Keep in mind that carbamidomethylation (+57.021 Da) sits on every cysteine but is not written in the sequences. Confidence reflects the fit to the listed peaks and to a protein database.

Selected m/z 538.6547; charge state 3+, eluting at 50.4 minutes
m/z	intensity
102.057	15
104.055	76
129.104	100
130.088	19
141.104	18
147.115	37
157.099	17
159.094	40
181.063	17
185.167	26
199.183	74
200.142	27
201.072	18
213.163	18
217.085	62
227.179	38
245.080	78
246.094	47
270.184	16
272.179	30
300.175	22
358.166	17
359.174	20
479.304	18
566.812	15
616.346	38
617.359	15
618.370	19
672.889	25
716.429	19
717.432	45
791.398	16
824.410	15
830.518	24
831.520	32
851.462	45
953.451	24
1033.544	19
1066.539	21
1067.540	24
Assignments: imm. E (102.057), a2 (129.104), y1-NH3 (130.088), y1 (147.115), b2 (157.099), imm. W (159.094), b3 (270.184), y9++ (566.812), y10++ (616.346), y11++ (672.889), y6 (791.398), y8 (1033.544)
Candidate sequences: {"GVIIVVNKWDTLEK": "99%"}
Modifications: none | Calculated monoisotopic mass: 1612.9188 Da | Share of listed intensity explained: 29% | Neutral mass: 1612.942 Da | Stretches of unproven order: G1-V2, N7-K8, W9-E13

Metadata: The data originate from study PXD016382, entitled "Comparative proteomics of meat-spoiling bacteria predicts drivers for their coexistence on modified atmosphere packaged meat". The sample: material: bacterial cells; medium: meat simulation medium; time: exponential growth phase. Protein cleavage by trypsin. Fragment spectra were generated by HCD and measured on Q Exactive HF-X.